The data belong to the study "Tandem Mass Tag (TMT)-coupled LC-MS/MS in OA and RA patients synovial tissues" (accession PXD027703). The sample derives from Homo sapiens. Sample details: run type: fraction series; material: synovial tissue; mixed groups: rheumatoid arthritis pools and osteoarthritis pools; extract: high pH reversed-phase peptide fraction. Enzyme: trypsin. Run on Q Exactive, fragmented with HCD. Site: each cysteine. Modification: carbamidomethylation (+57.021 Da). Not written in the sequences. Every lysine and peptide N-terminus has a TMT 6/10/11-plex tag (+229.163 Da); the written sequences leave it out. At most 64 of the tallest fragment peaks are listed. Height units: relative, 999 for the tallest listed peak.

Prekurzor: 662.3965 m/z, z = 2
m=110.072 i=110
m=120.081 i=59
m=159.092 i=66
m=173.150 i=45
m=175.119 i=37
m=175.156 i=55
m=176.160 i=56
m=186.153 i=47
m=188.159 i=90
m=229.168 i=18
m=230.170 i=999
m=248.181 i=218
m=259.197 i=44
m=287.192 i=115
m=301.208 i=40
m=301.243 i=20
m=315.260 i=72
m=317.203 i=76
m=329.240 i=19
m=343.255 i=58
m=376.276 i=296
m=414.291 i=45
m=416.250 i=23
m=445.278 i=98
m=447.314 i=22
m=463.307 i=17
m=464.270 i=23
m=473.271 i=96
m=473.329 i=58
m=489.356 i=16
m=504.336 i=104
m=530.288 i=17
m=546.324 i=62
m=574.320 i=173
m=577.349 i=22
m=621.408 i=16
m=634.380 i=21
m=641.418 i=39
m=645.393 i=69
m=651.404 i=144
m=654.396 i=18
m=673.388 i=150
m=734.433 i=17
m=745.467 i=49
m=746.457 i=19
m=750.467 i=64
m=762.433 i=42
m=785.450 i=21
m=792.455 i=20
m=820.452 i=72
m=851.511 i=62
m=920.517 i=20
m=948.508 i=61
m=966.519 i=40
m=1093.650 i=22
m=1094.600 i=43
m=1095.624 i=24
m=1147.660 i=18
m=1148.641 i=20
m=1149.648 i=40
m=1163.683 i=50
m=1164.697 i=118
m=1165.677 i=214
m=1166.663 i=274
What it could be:
  GWTVFQK - firm
Mods: only the fixed ones
Monoisotopic mass: 1322.7753 Da
Explained intensity: 53%
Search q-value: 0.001
Protein match: Fibrinogen gamma chain (FGG, P02679)
Location: 216-222
Organism: Homo sapiens
Order taken from the database: none
Fragment annotation: 230.170 intact tag; 376.276 y(1); 574.320 b(3); 673.388 b(4); 651.404 y(3); 287.192 b(1); 504.336 y(2); 445.278 a(2); 473.271 b(2); 820.452 b(5); 645.393 a(4); 159.092 W immonium; 750.467 y(4); 546.324 a(3); 948.508 b(6); 120.081 F immonium; 259.197 a(1); 634.380 y(3)-NH3; 920.517 a(6)